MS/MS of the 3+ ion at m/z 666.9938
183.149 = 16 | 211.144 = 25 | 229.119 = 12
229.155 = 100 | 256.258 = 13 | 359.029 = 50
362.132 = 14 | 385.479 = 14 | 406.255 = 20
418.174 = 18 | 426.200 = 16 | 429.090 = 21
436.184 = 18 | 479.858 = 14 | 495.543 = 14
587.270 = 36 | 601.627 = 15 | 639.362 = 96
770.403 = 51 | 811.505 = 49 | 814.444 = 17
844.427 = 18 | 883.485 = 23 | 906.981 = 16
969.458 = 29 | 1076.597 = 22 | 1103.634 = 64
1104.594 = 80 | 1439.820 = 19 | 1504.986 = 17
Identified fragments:
b6 587.270
y5 639.362
y6 770.403
y7 883.485
b10 969.458
Rank 1: SPSSVEPVADM[Oxidation]LMGLFFR, good
Mods: oxidation on M11
Elemental formula: C89H139N21O27S2
Theoretical neutral mass: 1997.9591 Da
Precursor mass error: +0.2 ppm
Share of listed intensity explained: 25%
Backbone bonds with an ion: 5 of 17
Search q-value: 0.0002
Protein: Importin subunit beta-1 (KAP95, Q06142)
Protein positions: 587-604
Species: Saccharomyces cerevisiae
Observed mass: 1997.960 Da
Stretches of unproven order: S1-E6, P7-D10, G14-R18

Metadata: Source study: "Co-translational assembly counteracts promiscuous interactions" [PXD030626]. The sample was obtained from Saccharomyces cerevisiae. Experimental condition: material: affinity pull-down eluate. Proteolysis: trypsin. Instrument used: Orbitrap Fusion Lumos. Note that fragments of known charge are reported as if singly charged.